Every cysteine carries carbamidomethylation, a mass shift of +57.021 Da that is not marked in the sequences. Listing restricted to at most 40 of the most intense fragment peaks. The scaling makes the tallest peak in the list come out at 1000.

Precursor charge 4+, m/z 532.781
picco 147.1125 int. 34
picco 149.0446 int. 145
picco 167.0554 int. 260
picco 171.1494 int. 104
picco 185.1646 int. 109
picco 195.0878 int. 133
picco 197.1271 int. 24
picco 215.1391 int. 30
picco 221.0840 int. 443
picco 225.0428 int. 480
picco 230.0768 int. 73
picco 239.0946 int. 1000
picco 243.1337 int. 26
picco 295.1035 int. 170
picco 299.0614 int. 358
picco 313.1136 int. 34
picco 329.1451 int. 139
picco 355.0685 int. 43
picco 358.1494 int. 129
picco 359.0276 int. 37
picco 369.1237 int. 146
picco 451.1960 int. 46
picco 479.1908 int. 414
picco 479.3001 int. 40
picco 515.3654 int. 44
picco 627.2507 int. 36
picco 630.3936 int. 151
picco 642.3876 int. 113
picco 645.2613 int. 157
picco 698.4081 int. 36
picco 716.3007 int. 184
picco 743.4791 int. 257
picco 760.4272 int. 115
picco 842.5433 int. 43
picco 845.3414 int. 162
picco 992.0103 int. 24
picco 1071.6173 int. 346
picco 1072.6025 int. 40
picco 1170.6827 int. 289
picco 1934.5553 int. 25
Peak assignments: y(1) +K = 147.1125, y(4) +VIR = 515.3654, y(5) +D = 630.3936, y(6) +L = 743.4791, y(7) +V = 842.5433, y(9) +DN = 1071.6173, y(10) +V = 1170.6827, y(11) 2+ +L = 642.3876, b(2) +GH = 195.0878, b(3) +Y = 358.1494, b(6) +TEG = 645.2613, b(7) +A = 716.3007, b(8) +E = 845.3414, b(6)-H2O = 627.2507, internal VDN = 329.1451
Putative IDs:
  GHYTEGAELVDNVLDVIRK, probability 99%
Modifications: none | Monoisotopic mass: 2127.0960 Da | Matched intensity: 34% | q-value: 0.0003 | Residues the ladder does not order: G1-H2, T4-G6, D11-N12, V16-R18

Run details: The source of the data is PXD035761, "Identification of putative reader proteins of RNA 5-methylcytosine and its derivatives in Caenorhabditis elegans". This one is from Caenorhabditis elegans. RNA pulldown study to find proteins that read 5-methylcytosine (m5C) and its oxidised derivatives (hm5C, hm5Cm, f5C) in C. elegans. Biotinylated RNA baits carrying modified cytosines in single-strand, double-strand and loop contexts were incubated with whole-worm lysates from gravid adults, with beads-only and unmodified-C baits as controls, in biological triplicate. Recorded for this sample: material: whole worm lysate, RNA bait pulldown; time: gravid adult; medium: NGM plates with E. coli HB101. Enzyme used for proteolysis: trypsin. Acquired on Q Exactive. Fragment m/z values are singly charged equivalents where a charge could be assigned, and as recorded otherwise.